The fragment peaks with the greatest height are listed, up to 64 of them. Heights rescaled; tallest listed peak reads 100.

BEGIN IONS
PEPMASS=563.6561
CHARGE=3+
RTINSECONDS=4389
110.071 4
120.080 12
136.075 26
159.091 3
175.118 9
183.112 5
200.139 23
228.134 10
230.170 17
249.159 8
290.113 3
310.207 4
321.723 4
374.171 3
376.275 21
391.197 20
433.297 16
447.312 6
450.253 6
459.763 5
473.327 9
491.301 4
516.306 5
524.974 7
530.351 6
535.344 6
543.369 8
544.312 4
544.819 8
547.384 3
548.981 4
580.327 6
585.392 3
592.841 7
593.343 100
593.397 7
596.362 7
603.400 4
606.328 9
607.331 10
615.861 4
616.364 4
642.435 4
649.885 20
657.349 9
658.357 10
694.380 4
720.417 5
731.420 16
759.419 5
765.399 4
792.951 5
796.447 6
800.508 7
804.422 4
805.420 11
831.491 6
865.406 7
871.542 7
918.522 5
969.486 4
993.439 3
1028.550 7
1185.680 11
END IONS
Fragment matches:
Y immonium: 136.08
y(1): 175.12
a(2): 200.14
b(2): 228.13
tag ion: 230.17
y(3)++: 310.21
b(3)-NH3: 374.17
b(3): 391.20
y(6)++: 459.76
y(7)++: 516.31
y(8)++: 544.82
y(9)++: 593.34
y(10)++: 649.89
b(6): 658.36
y(11)++: 731.42
y(5): 831.49
y(6): 918.52
y(9): 1185.68
Peptide candidates:
- NLYLPGLSPDK[TMT6plex]SR 0.99
Formula: C73[13C]4H126N19[15N]O22 | Precursor error: +0.3 ppm | Intensity explained: 50% | Source protein: Secreted phosphoprotein 24 (SPP2, A0ABI8A913) | Location: 195-207 | Order taken from the database: N1-L2, P9-D10, K11-S12

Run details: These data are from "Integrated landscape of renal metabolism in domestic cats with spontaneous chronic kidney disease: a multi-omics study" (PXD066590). The sample comes from Felis catus. The peptides result from digestion with trypsin. Acquisition was done on Orbitrap Fusion Lumos.